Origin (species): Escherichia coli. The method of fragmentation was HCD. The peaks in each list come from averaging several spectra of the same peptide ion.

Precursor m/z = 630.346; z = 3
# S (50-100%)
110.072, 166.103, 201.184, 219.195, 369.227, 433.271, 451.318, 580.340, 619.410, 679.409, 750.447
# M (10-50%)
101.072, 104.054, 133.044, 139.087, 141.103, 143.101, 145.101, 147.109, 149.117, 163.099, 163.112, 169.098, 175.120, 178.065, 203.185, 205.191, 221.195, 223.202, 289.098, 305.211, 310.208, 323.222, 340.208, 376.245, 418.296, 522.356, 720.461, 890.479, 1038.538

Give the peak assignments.
101.072 (Q immonium), 104.054 (M immonium), 133.044 (C(cam) immonium), 305.211 (whole tag), 310.208 (y3++), 433.271 (b1+), 451.318 (y1+), 522.356 (y2+), 580.340 (b2+), 619.410 (y3+), 679.409 (b3+), 720.461 (y4+), 750.447 (b4+), 1038.538 (b6+)

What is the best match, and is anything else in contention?
1. (itraq8)-QFVAC(cam)QMTPAK(itraq8): 0.99